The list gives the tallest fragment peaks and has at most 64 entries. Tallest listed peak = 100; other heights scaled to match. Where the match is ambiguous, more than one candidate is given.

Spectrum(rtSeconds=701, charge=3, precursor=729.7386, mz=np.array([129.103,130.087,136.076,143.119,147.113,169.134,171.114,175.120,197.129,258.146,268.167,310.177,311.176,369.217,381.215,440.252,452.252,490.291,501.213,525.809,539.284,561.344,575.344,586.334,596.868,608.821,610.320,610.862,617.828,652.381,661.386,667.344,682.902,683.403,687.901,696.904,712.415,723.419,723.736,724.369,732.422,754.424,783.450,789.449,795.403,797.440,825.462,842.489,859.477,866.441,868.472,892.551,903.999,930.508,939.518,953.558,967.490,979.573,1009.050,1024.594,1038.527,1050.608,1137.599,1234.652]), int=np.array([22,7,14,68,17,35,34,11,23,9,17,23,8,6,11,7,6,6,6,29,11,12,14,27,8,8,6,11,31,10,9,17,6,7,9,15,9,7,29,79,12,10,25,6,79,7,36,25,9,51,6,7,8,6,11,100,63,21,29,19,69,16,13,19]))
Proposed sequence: AVSATRPAAKPVATAAGGASAAYK - confident
Elemental formula: C95H159N29O30 | Mass error: +6.0 ppm | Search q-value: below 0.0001 | From protein: TPR domain protein (DVU_2070, Q72AC7) | Species: Nitratidesulfovibrio vulgaris | Measured neutral mass: 2186.194 Da
Explained peaks: 147.113 [y1], 310.177 [y2], 381.215 [y3], 452.252 [y4], 539.284 [y5], 610.320 [y6], 667.344 [y7], 724.369 [y8], 795.403 [y9], 866.441 [y10], 967.490 [y11], 1038.527 [y12], 1137.599 [y13], 1234.652 [y14], 617.828 [y14^2], 1009.050 [y22^2], 171.114 [b2], 258.146 [b3], 586.334 [b6], 754.424 [b8], 825.462 [b9], 953.558 [b10], 1050.608 [b11], 525.809 [b11^2], 575.344 [b12^2], 610.862 [b13^2], 661.386 [b14^2], 696.904 [b15^2], 732.422 [b16^2], 789.449 [b18^2], 903.999 [b21^2], 939.518 [b22^2], 129.103 [y1-H2O], 130.087 [y1-NH3], 608.821 [y14-H2O^2], 311.176 [b4-H2O], 652.381 [b14-H2O^2], 687.901 [b15-H2O^2], 723.419 [b16-H2O^2], 859.477 [b20-H2O^2], 930.508 [b22-H2O^2], 143.119 [a2], 723.736 [precursor-H2O^3], 169.134 [internal-PV-CO], 197.129 [internal-PV], 268.167 [internal-PVA], 369.217 [internal-PVAT], 440.252 [internal-PVATA], 136.076 [immonium Y]

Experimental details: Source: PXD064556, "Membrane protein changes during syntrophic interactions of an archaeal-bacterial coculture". The study covers Nitratidesulfovibrio vulgaris str. Hildenborough and Methanococcus maripaludis S2. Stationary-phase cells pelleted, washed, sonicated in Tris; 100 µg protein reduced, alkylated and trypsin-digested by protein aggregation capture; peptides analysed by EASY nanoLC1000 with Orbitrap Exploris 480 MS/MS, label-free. Conditions of this sample: material: whole cells; medium: CCMA medium, anaerobic, 37 °C; time: stationary phase. Enzymatic digestion was performed using trypsin. Instrument: Orbitrap Exploris 480, HCD.